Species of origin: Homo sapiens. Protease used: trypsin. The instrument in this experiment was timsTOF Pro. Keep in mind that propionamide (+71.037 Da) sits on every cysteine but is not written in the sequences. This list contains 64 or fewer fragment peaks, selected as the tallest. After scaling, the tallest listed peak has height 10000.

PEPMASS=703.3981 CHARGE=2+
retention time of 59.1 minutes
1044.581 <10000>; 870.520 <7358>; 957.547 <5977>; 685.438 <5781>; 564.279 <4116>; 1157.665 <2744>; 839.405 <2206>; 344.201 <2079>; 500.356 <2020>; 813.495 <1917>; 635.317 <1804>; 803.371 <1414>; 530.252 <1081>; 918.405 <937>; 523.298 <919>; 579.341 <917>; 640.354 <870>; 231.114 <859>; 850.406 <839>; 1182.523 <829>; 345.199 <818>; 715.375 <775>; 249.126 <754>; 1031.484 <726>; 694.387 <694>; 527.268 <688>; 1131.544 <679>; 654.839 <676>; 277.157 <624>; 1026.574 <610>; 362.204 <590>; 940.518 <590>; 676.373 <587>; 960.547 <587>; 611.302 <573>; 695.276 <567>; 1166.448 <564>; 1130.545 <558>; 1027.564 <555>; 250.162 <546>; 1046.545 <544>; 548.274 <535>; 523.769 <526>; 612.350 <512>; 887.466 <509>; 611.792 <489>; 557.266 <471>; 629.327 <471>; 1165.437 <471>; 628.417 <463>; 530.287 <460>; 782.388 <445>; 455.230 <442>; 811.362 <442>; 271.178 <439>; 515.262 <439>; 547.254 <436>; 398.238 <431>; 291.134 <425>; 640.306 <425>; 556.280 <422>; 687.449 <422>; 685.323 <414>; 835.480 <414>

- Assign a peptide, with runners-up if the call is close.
  FTLSSGQGQVLLR (very high, 99%)

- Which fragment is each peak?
  231.11 (b(2)-H2O), 249.13 (b(2)), 271.18 (y(2)-NH3), 344.20 (b(3)-H2O), 362.20 (b(3)), 398.24 (int(GQVL)), 500.36 (y(4)), 579.34 (y(11)(2+)), 628.42 (y(5)), 685.44 (y(6)), 694.39 (precursor-H2O(2+)), 813.50 (y(7)), 870.52 (y(8)), 940.52 (y(9)-NH3), 957.55 (y(9)), 1026.57 (y(10)-H2O), 1027.56 (y(10)-NH3), 1044.58 (y(10)), 1157.67 (y(11))

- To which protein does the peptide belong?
  Extended synaptotagmin-1 (ESYT1, Q9BSJ8), residues 895 to 907.

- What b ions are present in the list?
  b2 and b3.

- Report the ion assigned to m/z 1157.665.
  Peak m/z 1157.665 -> y(11): the last 11 residues (LSSGQGQVLLR), charge 1+.